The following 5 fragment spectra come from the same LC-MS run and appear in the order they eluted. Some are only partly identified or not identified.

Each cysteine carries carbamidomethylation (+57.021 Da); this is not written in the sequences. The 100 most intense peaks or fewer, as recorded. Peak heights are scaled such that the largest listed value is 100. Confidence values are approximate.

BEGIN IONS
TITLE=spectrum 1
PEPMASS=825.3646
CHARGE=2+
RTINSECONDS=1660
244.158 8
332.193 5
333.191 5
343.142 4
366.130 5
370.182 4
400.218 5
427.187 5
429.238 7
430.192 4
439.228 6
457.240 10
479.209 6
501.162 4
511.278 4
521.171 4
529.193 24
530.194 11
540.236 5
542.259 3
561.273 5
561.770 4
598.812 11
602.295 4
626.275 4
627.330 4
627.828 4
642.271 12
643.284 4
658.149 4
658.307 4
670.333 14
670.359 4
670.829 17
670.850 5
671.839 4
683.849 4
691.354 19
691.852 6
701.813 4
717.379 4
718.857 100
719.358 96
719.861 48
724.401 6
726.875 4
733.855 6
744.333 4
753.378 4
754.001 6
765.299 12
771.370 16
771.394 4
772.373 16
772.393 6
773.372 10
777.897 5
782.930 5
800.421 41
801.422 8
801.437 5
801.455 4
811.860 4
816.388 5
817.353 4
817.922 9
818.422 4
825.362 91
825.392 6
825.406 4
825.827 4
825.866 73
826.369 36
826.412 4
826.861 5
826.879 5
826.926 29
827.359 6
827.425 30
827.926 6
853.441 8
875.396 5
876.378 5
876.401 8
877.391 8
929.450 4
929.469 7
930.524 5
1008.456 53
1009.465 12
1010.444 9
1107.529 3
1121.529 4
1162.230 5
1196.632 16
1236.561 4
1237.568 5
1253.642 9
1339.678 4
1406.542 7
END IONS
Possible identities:
1. YSYDIPHTCGPDPK (35%)
Assignments: 529.193 [b4] | 530.194 [b4 isotope] | 561.273 [y10++] | 561.770 [y10++ isotope] | 642.271 [b5] | 825.362 [prec++] | 876.378 [b7] | 1008.456 [y9] | 1009.465 [y9 isotope] | 1121.529 [y10] | 1236.561 [y11] | 1237.568 [y11 isotope] | 1406.542 [b12]

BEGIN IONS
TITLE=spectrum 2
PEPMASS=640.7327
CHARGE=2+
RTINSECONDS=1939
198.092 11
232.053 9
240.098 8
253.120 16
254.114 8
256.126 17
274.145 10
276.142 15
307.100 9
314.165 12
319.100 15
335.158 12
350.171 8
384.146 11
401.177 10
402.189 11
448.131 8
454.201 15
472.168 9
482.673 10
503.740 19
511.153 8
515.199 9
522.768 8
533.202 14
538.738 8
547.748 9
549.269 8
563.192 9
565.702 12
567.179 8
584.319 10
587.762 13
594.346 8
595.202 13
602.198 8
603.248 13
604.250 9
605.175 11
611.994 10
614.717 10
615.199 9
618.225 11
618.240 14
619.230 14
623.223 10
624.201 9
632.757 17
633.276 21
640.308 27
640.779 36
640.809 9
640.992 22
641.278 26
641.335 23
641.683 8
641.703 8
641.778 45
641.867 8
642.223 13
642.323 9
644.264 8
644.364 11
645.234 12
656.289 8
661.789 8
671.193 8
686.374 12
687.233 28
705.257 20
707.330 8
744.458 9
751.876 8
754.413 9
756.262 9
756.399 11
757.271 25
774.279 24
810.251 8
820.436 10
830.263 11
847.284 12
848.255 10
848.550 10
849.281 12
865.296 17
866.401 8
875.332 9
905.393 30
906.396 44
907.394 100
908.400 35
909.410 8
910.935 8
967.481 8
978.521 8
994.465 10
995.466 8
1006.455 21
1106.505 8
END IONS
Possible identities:
1. NQASCGSCYSF (80%)
Assignments: 253.120 [y2] | 384.146 [b4-NH3] | 401.177 [b4] | 618.225 [b6] | 645.234 [y5-H2O] | 705.257 [b7] | 847.284 [b8-H2O] | 848.255 [b8-NH3] | 865.296 [b8]

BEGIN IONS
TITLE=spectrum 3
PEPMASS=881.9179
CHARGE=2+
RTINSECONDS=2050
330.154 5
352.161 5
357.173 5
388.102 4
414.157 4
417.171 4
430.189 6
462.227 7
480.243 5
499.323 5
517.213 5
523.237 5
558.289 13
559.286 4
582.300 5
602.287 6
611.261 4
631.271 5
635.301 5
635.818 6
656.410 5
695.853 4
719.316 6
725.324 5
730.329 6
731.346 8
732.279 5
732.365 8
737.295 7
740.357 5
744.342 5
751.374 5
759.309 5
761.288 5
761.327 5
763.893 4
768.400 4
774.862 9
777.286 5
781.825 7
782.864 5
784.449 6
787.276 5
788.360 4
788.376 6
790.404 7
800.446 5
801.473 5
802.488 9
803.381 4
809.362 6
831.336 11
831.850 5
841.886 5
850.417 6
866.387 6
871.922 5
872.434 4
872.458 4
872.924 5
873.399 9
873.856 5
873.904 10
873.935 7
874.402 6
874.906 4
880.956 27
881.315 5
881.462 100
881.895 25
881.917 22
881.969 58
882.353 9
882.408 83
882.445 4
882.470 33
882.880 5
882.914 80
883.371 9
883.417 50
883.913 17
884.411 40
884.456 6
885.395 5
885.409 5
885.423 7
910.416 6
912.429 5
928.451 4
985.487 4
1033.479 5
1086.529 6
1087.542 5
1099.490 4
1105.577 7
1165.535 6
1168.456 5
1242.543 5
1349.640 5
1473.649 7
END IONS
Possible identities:
1. MHFTNVSASADQALDR (45%)
Assignments: 517.213 [b4] | 631.271 [b5] | 730.329 [b6] | 788.376 [y7] | 873.399 [prec-NH3++] | 873.904 [prec-NH3++ isotope] | 874.402 [prec-NH3++ 2nd isotope] | 874.906 [prec-NH3++ 3rd isotope] | 928.451 [y9-H2O] | 1033.479 [y10] | 1473.649 [b14]

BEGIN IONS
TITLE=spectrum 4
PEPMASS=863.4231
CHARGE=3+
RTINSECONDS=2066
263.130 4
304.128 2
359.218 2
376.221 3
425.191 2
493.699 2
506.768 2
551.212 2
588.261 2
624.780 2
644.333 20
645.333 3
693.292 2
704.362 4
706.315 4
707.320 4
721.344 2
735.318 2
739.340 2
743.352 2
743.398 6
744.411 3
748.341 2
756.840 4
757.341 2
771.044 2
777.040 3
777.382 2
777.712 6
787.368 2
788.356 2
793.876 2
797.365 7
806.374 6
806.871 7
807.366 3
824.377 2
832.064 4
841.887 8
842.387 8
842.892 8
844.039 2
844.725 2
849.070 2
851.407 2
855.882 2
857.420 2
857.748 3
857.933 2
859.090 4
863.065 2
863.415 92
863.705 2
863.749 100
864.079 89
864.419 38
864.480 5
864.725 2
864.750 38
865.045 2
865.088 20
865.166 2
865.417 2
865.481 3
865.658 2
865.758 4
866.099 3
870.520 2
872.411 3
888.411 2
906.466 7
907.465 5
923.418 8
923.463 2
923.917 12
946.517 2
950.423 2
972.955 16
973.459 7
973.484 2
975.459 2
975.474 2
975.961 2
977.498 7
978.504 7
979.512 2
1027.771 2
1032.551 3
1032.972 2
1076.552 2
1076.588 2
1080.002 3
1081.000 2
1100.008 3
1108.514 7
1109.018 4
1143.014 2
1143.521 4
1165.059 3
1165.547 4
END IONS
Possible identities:
1. KTHIQDN(+0.98)HDGTYTVAYVPDVTGR (75%)
2. KTHIQ(+0.98)DNHDGTYTVAYVPDVTGR (10%)
Same sequence; the site is what is uncertain.
Assignments, taking the likeliest candidate: 624.780 [b11++] | 644.333 [y6] | 645.333 [y6 isotope] | 706.315 [b12++] | 743.398 [y7] | 756.840 [b13++] | 757.341 [b13++ isotope] | 797.365 [b14-H2O++] | 806.374 [b14++] | 806.871 [b14++ isotope] | 807.366 [b14++ 2nd isotope] | 841.887 [b15++] | 842.387 [b15++ isotope] | 842.892 [b15++ 2nd isotope] | 857.420 [prec-H2O+++] | 857.748 [prec-H2O+++ isotope] | 863.415 [prec+++] | 863.749 [prec+++ isotope] | 864.079 [prec+++ 2nd isotope] | 864.419 [prec+++ 3rd isotope] | 906.466 [y8] | 907.465 [y8 isotope] | 923.418 [b16++] | 923.917 [b16++ isotope] | 972.955 [b17++] | 973.459 [b17++ isotope] | 975.459 [b8] | 977.498 [y9] | 978.504 [y9 isotope] | 979.512 [y9 2nd isotope] | 1076.552 [y10]

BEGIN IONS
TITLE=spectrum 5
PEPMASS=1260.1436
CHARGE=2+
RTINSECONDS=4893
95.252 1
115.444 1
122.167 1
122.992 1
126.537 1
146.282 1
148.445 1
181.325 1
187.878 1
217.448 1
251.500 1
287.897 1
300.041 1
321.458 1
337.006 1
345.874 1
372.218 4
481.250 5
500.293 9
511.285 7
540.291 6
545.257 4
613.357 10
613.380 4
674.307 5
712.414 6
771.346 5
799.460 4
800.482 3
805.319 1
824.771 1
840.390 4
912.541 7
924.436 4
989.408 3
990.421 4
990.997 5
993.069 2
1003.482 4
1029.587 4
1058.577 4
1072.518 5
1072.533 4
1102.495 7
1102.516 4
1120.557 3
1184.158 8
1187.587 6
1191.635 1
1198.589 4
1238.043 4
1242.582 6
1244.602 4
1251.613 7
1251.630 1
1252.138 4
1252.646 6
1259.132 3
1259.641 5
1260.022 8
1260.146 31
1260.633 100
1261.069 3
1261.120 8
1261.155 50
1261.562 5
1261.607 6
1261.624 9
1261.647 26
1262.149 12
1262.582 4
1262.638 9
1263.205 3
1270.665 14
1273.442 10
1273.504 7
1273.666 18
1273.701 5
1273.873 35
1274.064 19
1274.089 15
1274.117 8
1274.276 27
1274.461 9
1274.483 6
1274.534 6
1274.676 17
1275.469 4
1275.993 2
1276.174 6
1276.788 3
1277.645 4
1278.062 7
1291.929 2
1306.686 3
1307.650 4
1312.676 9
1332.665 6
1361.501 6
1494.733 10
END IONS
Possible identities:
1. LYVYN(+0.98)DGYLLNYDLSVLQKPQ (35%)
Assignments: 372.218 [y3] | 613.357 [y5] | 712.414 [y6] | 799.460 [y7] | 912.541 [y8] | 989.408 [b8] | 990.997 [y17++] | 1072.533 [y18++] | 1102.516 [b9] | 1198.589 [b10-NH3] | 1251.630 [prec-NH3++]

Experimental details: Material from Homo sapiens was analysed. The sample: material: esophagogastric junction tissue. Cleaved with trypsin. Mass spectrometer: autoflex.